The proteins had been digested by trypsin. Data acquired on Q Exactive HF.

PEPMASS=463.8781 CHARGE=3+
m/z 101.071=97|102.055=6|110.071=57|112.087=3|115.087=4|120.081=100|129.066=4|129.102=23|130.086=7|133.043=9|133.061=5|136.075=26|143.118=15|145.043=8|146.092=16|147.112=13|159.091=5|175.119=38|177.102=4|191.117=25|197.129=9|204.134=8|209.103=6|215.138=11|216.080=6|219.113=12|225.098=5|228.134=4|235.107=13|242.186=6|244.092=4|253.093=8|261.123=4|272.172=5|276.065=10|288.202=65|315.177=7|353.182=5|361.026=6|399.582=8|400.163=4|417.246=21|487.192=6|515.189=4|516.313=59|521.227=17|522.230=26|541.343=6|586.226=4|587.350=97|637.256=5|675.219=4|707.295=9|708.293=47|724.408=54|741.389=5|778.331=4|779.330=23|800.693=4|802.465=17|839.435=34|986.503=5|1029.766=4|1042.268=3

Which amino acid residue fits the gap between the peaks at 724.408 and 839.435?
The residue matching the gap of 115.027 is aspartate (D), residue mass 115.027.

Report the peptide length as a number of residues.
Residues: 11.

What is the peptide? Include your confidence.
[Carbamidomethyl]-AC[Carbamidomethyl]DFDHAVELR - highly likely

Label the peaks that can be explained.
120.081: Imm-F, 587.350: y5, 101.071: a1, 288.202: y2, 516.313: y4, 110.071: Imm-H, 724.408: y6, 175.119: y1, 839.435: y7, 417.246: y3, 276.065: internal C[Carbamidomethyl]D, 133.043: Imm-C(cam), 253.093: internal DH, 102.055: Imm-E, 209.103: internal HA, 487.192: b8++, 225.098: internal DH-CO, 986.503: y8, 515.189: internal DFDH, 129.066: b1, 400.163: internal FDH, 112.087: Imm-R-NH3

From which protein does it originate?
ATP-dependent 6-phosphofructokinase (PFK, Q27778), residues 368 to 378 (other genes whose proteins hold it: 2).

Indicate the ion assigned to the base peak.
The annotation at m/z 120.081 is Imm-F, which stands for the immonium ion of phenylalanine.

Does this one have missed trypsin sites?
Missed cleavages: none.

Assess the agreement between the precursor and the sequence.
Calc. m/z 463.8787, error -1.3 ppm.